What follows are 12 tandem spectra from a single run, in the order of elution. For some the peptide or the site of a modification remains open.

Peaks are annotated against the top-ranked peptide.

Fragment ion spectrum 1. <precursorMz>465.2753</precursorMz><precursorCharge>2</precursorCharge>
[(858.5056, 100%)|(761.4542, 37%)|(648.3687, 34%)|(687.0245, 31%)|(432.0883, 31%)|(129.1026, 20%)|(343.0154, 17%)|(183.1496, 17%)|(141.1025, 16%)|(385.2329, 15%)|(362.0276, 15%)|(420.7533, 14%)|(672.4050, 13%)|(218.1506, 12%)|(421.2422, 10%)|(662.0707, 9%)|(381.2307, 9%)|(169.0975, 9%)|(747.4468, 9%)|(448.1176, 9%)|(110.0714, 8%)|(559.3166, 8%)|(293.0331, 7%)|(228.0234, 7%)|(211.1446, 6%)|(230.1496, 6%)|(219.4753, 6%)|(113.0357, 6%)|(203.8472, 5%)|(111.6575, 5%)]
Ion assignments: 858.51: y8+, 761.45: y7+, 648.37: y6+, 183.15: int. PL-CO, 141.10: a2+, 420.75: b8++, 218.15: y2+, 421.24: y8-NH3++, 381.23: y7++, 169.10: b2+, 211.14: int. PL, 230.15: int. TK
Leading candidate: APLSNTKKA (prob. 0.90)
Calculated monoisotopic mass: 928.5342 Da | Precursor error: +2.0 ppm | Intensity explained: 55% | Protein match: PHD finger protein 3 (PHF3, Q92576)

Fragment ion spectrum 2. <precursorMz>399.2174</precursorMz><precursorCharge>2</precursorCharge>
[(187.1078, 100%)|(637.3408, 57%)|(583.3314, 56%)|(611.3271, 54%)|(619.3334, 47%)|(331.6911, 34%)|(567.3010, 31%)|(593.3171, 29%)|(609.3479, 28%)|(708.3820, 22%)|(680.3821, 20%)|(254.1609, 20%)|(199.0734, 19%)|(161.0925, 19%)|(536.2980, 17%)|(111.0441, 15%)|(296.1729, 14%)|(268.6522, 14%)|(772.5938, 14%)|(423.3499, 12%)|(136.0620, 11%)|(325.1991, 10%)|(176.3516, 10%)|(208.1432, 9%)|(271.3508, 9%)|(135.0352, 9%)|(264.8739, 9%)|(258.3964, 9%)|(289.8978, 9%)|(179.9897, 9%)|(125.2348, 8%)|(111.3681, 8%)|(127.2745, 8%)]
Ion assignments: 637.34: b7+, 619.33: b7-H2O+, 609.35: a7+, 708.38: b8+, 680.38: a8+, 254.16: b2+, 161.09: y2+, 536.30: b6+, 268.65: b6++, 325.20: b3+
Leading candidate: RPAPGGTAA (prob. 0.85)
Calculated monoisotopic mass: 796.4192 Da | Precursor error: +1.4 ppm | Intensity explained: 34% | Protein match: Homeobox protein Nkx-3.2 (NKX3-2, P78367)

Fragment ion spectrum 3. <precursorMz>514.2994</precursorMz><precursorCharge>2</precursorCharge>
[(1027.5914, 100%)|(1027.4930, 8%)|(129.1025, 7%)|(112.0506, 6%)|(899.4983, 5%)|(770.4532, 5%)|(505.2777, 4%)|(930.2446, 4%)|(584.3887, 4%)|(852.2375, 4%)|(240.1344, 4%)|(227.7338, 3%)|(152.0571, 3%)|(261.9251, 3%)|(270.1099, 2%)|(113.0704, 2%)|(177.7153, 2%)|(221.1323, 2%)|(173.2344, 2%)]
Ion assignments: 1027.59: parent+, 899.50: y8+, 770.45: y7+, 584.39: y5+, 240.13: b2-H2O+
Leading candidate: KEGEPRKAI (prob. 0.90)
Calculated monoisotopic mass: 1026.5822 Da | Precursor error: +2.0 ppm | Intensity explained: 69% | Protein match: DnaJ homolog subfamily C member 3 (DNAJC3, Q13217)

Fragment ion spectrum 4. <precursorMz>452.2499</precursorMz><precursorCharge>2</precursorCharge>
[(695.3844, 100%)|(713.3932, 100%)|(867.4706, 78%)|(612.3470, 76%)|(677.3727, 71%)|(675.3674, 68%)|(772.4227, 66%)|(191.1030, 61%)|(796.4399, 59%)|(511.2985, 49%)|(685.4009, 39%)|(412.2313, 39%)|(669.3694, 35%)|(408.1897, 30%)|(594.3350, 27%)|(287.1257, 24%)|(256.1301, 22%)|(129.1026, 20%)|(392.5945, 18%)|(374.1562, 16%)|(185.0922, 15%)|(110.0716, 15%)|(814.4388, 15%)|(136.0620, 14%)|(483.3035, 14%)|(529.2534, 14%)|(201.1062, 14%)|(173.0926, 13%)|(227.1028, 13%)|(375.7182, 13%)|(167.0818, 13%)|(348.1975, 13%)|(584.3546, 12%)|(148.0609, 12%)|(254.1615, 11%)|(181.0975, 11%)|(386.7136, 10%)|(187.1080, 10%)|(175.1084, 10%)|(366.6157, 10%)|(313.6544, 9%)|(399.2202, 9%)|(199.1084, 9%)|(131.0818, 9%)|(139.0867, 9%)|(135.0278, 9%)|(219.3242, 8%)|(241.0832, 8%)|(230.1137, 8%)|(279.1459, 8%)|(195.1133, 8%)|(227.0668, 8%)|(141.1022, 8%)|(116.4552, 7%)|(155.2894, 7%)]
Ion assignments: 695.38: b7-H2O+, 713.39: b7+, 612.35: b6+, 191.10: y2+, 796.44: b8-H2O+, 511.30: b5+, 685.40: a7+, 412.23: b4+, 594.34: b6-H2O+, 256.13: int. PSA, 185.09: int. PS, 814.44: b8+, 483.30: a5+, 173.09: y2-H2O+, 167.08: int. PS-H2O, 348.20: b7-H2O++, 584.35: a6+, 254.16: b2+
Leading candidate: RPSAVTTTA (prob. 0.98)
Calculated monoisotopic mass: 902.4821 Da | Precursor error: +3.4 ppm | Intensity explained: 49% | Protein match: Three-prime repair exonuclease 1 (TREX1, Q9NSU2)

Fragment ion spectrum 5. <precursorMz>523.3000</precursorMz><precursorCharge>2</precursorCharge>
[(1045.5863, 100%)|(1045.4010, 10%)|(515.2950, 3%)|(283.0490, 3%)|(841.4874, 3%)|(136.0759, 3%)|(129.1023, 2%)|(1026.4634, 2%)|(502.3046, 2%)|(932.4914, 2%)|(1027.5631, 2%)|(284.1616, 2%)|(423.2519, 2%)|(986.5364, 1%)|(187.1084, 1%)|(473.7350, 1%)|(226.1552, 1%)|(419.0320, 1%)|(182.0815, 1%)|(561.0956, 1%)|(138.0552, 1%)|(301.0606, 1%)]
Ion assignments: none
Leading candidate: not identified

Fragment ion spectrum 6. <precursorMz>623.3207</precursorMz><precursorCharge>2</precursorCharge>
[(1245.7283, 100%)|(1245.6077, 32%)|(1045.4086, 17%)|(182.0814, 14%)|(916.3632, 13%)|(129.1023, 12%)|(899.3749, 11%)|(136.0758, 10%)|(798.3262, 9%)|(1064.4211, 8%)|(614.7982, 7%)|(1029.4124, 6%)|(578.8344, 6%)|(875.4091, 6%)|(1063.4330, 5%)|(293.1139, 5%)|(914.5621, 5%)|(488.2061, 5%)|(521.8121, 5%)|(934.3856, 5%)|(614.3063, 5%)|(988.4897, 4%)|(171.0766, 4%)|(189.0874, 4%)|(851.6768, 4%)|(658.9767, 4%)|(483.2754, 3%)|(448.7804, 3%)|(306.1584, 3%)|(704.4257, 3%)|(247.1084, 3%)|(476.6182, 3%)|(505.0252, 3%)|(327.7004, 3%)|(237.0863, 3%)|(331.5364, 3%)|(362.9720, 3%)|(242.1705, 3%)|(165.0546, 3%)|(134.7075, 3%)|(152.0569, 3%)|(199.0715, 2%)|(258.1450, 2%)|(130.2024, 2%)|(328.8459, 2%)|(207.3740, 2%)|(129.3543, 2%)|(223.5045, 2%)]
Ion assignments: none
Leading candidate: no confident match

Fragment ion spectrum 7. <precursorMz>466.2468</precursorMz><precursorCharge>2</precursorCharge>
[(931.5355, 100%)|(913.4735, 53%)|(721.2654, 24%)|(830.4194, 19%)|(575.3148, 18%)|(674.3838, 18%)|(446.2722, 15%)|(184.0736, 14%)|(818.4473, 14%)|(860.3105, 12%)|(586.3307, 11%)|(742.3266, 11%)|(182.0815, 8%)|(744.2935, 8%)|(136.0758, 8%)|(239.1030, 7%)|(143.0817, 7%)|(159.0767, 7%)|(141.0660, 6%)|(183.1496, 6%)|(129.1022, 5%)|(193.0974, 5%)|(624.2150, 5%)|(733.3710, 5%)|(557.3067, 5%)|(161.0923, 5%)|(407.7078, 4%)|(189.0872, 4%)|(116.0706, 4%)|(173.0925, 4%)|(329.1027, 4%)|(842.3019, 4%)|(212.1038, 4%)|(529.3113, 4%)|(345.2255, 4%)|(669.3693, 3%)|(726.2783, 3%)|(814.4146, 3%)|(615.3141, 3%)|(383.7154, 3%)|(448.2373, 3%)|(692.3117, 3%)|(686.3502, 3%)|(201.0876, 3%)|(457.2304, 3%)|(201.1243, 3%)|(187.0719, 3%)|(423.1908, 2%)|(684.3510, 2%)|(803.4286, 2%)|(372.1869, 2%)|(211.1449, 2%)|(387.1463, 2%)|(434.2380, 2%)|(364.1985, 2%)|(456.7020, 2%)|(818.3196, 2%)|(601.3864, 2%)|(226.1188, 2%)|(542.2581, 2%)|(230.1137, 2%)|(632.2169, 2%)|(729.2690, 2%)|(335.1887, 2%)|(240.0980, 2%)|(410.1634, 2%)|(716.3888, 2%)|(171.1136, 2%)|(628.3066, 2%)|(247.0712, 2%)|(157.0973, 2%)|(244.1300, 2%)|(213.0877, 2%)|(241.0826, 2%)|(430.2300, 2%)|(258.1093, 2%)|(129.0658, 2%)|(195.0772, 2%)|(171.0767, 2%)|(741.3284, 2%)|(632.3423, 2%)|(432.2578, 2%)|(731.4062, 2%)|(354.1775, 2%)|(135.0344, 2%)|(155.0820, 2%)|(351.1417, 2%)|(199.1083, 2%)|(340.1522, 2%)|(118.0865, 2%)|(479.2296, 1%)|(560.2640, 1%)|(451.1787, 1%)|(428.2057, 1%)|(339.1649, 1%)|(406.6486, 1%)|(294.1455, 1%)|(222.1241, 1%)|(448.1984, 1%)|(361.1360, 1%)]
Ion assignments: 575.31: y5+, 674.38: y6+, 446.27: y4+, 557.31: y5-H2O+, 407.71: b7++, 345.23: y3+, 814.41: b7+, 803.43: y7+, 372.19: b6++, 230.11: a2+, 240.10: b2-H2O+, 171.11: y2-H2O+, 241.08: b2-NH3+, 258.11: b2+, 340.15: b3-NH3+, 118.09: y1+, 339.16: b3-H2O+
Leading candidate: QEVETRAV (prob. 0.90)
Calculated monoisotopic mass: 930.4771 Da | Precursor error: +2.1 ppm | Intensity explained: 15% | Protein match: Unconventional myosin-XVB (MYO15B, Q96JP2)

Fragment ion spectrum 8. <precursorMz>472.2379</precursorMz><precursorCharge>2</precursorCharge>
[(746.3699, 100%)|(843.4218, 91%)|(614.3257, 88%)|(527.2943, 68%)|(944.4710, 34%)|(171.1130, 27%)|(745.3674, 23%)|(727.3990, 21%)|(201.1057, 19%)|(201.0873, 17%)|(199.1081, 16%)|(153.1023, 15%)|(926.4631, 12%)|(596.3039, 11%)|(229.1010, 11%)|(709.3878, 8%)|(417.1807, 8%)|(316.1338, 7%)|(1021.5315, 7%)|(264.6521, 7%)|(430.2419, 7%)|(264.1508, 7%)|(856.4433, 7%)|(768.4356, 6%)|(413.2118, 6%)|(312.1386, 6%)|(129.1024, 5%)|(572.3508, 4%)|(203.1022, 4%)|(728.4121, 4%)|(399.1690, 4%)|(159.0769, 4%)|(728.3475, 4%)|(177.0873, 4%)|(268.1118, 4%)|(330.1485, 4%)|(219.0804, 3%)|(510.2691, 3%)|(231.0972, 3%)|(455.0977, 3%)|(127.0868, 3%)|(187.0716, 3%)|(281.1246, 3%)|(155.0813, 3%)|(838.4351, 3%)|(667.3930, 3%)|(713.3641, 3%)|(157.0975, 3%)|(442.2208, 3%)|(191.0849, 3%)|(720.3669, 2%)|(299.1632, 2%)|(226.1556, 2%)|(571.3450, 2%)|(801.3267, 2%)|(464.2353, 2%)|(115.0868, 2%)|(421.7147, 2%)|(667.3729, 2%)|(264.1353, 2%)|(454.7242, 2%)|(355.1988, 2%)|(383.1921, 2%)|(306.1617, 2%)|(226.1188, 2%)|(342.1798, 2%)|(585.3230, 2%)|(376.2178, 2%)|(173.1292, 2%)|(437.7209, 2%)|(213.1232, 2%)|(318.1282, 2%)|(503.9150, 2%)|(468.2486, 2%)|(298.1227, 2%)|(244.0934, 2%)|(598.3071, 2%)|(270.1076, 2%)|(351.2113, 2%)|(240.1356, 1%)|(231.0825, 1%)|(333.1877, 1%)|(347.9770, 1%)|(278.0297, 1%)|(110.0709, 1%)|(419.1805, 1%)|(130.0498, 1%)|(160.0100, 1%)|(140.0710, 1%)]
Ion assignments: 527.29: y5+, 417.18: b4+, 316.13: b3+, 430.24: y4+, 264.15: y5++, 856.44: y8+, 413.21: y4-NH3+, 399.17: b4-H2O+, 159.08: y2-H2O+, 177.09: y2+, 510.27: y5-NH3+, 157.10: a2+, 306.16: y6-NH3++, 298.12: b3-H2O+, 333.19: y3+
Leading candidate: SPMTPPRAS (prob. 0.99)
Calculated monoisotopic mass: 942.4593 Da | Precursor error: +2.1 ppm | Intensity explained: 17% | Protein match: Uncharacterized protein DKFZp434B061 (Q9UF83)

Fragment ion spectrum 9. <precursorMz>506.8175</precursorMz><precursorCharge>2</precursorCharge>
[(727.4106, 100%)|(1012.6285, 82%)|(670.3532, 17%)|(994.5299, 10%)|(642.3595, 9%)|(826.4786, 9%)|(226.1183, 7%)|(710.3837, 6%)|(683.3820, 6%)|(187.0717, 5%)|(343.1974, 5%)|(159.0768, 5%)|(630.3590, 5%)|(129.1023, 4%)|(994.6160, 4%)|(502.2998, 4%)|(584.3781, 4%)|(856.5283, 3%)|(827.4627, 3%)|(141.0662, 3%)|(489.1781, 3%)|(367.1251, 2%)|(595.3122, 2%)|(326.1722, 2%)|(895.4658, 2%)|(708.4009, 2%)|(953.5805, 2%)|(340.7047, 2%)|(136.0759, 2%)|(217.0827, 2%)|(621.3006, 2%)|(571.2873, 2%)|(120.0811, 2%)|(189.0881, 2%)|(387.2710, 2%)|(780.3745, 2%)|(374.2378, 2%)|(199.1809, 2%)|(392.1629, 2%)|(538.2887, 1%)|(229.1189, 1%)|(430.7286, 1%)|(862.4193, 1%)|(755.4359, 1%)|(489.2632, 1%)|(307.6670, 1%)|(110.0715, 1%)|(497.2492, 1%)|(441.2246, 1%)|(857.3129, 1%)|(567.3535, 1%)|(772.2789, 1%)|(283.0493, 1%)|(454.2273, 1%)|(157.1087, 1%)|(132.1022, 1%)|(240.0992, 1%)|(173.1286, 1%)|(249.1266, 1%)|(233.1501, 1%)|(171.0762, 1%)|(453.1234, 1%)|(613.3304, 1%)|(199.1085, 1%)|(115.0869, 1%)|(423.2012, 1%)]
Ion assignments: 1012.63: parent+, 630.36: y5+, 502.30: y4+, 856.53: y7+, 387.27: y3+, 613.33: y5-NH3+
Leading candidate: RLLQDRLV (prob. 0.70)

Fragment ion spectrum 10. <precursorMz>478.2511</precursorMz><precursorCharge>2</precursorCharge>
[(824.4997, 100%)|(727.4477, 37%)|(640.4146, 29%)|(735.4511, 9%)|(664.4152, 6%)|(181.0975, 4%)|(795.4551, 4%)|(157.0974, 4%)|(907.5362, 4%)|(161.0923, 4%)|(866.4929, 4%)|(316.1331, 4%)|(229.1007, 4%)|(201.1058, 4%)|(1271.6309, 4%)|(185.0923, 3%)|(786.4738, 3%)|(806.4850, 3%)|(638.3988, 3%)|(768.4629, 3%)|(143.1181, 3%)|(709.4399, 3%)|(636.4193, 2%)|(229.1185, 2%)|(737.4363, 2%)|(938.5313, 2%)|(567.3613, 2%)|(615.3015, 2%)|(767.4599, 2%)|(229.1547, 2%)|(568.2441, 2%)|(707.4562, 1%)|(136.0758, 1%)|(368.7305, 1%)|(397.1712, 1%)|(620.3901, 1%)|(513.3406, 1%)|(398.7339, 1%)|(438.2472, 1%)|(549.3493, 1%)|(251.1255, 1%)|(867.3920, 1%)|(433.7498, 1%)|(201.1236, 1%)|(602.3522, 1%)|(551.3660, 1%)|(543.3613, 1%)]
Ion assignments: none
Leading candidate: no confident match

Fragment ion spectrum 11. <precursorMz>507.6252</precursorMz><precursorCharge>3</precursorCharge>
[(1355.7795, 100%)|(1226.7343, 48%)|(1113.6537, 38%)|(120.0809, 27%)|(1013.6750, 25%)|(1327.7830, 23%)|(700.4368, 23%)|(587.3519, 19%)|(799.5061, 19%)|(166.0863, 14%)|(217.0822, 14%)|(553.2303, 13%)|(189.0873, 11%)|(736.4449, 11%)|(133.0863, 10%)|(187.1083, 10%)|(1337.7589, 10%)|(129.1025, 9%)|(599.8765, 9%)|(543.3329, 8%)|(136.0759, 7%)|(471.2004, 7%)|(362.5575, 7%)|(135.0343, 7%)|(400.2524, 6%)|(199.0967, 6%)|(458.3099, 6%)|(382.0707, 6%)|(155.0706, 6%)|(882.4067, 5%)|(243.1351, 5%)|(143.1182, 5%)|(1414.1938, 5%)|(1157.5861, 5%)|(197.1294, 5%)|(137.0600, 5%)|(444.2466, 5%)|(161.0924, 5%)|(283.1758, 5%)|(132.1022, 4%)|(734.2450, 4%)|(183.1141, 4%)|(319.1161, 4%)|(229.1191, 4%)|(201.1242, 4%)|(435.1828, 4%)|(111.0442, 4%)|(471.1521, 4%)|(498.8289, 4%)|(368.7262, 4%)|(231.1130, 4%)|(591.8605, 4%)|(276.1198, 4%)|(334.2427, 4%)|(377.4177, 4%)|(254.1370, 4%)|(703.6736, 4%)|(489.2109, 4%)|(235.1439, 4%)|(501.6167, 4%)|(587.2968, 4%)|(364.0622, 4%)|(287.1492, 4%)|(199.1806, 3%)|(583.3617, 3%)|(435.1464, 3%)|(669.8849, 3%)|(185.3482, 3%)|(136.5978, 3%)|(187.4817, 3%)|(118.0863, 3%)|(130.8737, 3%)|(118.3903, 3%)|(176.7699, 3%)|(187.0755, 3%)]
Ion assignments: none
Leading candidate: no confident match

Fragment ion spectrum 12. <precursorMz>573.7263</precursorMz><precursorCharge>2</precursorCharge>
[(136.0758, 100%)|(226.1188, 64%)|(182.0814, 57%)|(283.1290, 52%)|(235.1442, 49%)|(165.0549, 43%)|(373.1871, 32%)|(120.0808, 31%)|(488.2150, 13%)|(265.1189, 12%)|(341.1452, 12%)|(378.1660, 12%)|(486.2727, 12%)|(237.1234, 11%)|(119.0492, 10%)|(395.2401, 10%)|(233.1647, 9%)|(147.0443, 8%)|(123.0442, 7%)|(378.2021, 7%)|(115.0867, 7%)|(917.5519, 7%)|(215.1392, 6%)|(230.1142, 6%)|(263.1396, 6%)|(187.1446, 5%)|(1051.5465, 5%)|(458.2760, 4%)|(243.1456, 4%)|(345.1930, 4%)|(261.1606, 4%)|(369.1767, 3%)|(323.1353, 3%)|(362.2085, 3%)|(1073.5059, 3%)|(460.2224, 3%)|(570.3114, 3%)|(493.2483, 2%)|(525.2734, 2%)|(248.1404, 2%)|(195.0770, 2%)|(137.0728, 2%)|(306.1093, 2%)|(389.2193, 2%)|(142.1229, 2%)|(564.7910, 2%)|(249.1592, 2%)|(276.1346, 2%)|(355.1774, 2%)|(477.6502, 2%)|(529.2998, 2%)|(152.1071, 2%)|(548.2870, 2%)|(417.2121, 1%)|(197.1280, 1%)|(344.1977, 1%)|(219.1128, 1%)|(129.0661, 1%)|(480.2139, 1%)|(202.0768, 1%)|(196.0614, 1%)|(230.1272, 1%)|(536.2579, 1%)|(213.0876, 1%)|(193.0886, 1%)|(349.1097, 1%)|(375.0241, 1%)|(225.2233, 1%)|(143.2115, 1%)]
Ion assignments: none
Leading candidate: no confident match

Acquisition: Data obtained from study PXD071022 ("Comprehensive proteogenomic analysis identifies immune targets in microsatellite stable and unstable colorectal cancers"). The origin of the sample is Homo sapiens. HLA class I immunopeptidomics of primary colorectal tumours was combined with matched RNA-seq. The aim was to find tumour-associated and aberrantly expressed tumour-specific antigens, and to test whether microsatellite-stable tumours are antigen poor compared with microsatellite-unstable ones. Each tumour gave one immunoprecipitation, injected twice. Conditions of this sample: material: primary tumor tissue (large intestine); clinical group: mucinous adenocarcinoma; extract: HLA class I peptides (W6/32 immunoprecipitation). Was there a digestion step? No, the peptides were measured without protease treatment. Measurements were performed with Orbitrap Ascend as the instrument.